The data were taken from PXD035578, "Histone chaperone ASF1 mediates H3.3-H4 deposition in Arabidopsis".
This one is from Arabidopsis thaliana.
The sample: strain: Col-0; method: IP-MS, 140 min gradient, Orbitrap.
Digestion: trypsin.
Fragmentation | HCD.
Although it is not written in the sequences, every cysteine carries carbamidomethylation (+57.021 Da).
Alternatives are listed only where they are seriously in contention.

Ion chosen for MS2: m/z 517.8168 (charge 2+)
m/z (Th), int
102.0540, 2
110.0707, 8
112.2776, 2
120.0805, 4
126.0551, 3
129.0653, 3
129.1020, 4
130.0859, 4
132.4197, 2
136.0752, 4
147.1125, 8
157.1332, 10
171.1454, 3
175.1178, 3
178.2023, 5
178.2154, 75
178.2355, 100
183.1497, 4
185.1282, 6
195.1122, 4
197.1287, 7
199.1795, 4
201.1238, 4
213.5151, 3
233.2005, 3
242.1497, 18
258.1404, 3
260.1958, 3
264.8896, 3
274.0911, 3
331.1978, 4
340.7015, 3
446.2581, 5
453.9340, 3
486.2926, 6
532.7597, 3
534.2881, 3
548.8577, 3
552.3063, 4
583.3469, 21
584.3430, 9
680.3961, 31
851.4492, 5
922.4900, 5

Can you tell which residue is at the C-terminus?
Lysine, i.e. K.

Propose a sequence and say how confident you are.
GALIPPPLEK 0.99

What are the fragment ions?
680.3961	y6
583.3469	y5
242.1497	b3
147.1125	y1
486.2926	y4
130.0859	y1-NH3
129.1020	y1-H2O
129.0653	b2
534.2881	internal PPPLE
340.7015	y6^2
102.0540	imm. E

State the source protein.
Protein ROOT INITIATION DEFECTIVE 3 (RID3, Q9M3B4), residues 337 to 346; it is shared, with other genes numbering 4.

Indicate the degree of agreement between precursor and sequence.
Against the calculated m/z of 517.8159, the error is +1.8 ppm.